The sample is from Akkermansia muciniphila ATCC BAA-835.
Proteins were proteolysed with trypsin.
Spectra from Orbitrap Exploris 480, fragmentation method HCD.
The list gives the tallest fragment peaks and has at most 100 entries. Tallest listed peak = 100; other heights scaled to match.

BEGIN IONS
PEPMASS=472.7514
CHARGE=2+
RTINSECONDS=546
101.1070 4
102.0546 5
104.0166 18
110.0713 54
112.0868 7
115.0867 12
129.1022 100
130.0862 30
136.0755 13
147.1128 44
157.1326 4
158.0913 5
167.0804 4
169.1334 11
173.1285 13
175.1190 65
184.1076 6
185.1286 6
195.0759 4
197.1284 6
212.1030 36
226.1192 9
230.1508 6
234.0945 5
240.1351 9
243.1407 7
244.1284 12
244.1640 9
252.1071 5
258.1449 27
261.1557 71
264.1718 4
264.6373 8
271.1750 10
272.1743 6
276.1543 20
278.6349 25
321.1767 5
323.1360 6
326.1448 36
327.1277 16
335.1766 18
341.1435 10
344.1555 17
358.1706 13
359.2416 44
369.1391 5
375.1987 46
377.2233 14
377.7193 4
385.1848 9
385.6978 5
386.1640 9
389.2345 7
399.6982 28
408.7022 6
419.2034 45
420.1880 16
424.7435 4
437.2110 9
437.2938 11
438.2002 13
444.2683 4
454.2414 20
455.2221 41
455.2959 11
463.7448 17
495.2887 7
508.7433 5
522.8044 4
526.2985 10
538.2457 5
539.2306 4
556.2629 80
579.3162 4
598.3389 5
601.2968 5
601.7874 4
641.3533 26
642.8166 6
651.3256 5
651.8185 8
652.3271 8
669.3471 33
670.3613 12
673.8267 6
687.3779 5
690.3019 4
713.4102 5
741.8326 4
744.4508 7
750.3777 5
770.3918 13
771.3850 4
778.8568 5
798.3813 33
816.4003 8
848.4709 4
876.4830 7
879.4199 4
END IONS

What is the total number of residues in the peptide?
It has 7 residues.

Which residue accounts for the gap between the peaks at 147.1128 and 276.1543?
The peaks are 129.0415 apart, matching glutamate (E) with residue mass 129.0426.

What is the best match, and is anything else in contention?
RFDHLEK
Est. probability: 0.90

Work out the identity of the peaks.
147.1128 y1, 276.1543 y2, 526.2985 y4, 419.2034 b3, 556.2629 b4, 278.6349 b4 2+, 669.3471 b5, 335.1766 b5 2+, 798.3813 b6, 399.6982 b6 2+, 129.1022 y1-H2O, 130.0862 y1-NH3, 258.1449 y2-H2O, 385.6978 y6-H2O 2+, 539.2306 b4-NH3, 641.3533 a5, 770.3918 a6, 463.7448 precursor-H2O 2+, 101.1070 Imm-K, 102.0546 Imm-E, 110.0713 Imm-H, 112.0868 Imm-R-NH3

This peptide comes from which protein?
Aminoglycoside phosphotransferase (Amuc_2100, B2UPN1), residues 177 to 183.

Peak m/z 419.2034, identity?
The m/z 419.2034 peak is b3, meaning the first 3 residues (RFD), charge 1+.

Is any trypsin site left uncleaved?
Total missed: 1 (after R1).

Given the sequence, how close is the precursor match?
Calculated m/z 472.7511 implies an error of +0.7 ppm.